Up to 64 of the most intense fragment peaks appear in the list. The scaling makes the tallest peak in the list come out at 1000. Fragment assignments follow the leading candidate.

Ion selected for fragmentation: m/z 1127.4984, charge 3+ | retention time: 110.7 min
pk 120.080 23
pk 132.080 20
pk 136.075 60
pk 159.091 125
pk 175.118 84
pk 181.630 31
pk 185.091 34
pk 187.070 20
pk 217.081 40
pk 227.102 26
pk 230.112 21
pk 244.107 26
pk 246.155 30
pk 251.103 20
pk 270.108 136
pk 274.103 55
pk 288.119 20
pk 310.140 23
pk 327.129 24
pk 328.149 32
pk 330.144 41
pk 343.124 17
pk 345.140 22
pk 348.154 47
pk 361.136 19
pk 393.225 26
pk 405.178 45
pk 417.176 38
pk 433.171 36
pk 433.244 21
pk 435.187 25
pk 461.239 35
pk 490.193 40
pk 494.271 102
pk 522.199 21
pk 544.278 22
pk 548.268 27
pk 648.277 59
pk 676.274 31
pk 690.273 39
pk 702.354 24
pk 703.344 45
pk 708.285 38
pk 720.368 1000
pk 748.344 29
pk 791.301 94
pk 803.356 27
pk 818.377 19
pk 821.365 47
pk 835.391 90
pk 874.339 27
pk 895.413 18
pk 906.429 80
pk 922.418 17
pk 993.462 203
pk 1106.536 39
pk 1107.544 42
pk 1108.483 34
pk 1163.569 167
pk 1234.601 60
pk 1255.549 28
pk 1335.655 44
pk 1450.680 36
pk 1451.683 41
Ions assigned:
  175.12 y1 +R
  246.16 y2 +A
  393.23 y3 +F
  494.27 y4 +T
  720.37 y6 +PE
  835.39 y7 +D
  906.43 y8 +A
  993.46 y9 +S
  1106.54 y10 +L
  1163.57 y11 +G
  1234.60 y12 +A
  1335.66 y13 +T
  1450.68 y14 +D
  274.10 b3 +SGE
  361.14 b4 +S
  708.29 b7 +PSY
  821.37 b8 +L
  922.42 b9 +T
  1108.48 b11 +GE
  1255.55 b12 +F
  702.35 y6-H2O
  703.34 y6-NH3
  818.38 y7-NH3
  343.12 b4-H2O
  690.27 b7-H2O
  803.36 b8-H2O
  185.09 internal-SP
  187.07 internal-GE
  217.08 internal-ES
  227.10 internal-PE
  230.11 internal-TAG
  244.11 internal-GW
  251.10 internal-SY
  270.11 internal-PGD
  288.12 internal-TGE
  310.14 internal-PET-H2O
  328.15 internal-PET
  330.14 internal-PSY-H2O
  345.14 internal-DTAG
  348.15 internal-PSY
  417.18 internal-FPGD
  433.17 internal-PGDY
  435.19 internal-SPSY
  461.24 internal-PSYL
  490.19 internal-PGDYG
  522.20 internal-DYGW
  676.27 internal-PGDYGW
  120.08 imm F
  136.08 imm Y
  159.09 imm W
  1107.54 y10 isotope
  1451.68 y14 isotope
First choice: SGESPSYLTGEFPGDYGWDTAGLSADPETFAR [0.99]
Calculated monoisotopic mass: 3379.4793 Da
Share of listed intensity explained: 89%
Bonds covered: 20 of 31
Neutral mass: 3379.473 Da
Termini: one end was not made by the enzyme
Order not shown by the fragments: S1-E3, P5-Y7, G10-E11, P13-W18, P27-E28

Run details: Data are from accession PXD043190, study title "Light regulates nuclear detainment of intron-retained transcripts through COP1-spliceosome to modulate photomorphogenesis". The sample derives from Arabidopsis thaliana. Sample conditions: genotype: DCS3 overexpression (HA tag); treatment: immunoprecipitation bait DCS3 (HA tag). Digestion enzyme: trypsin. How were the spectra acquired? On Orbitrap Fusion, using HCD.